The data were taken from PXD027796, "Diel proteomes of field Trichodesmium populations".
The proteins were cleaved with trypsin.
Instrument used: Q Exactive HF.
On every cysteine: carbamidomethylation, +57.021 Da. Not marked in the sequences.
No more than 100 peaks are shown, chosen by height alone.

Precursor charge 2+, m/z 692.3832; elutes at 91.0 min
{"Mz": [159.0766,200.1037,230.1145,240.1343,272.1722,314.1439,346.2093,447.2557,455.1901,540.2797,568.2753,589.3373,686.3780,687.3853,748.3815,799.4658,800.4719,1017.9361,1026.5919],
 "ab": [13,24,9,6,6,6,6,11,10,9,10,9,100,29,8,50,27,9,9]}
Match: SAAQNIIPAATGAAK, high, 99%
PTMs: none | Molecular formula: C59H102N18O20 | Theoretical neutral mass: 1382.7518 Da | Mass error: +0.1 ppm | Intensity explained: 91% | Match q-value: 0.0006 | Precursor neutral mass: 1382.752 Da | Stretches of unproven order: S1-A2, N5-I6, G12-K15
Peak labels: 686.3780 y8, 799.4658 y9, 687.3853 y8 iso1, 800.4719 y9 iso1, 200.1037 internal-AQ, 159.0766 b2, 447.2557 y5, 455.1901 b5-NH3, 568.2753 b6-NH3, 1026.5919 y11, 589.3373 y7, 230.1145 b3, 346.2093 y4, 240.1343 internal-PAA, 314.1439 internal-AQN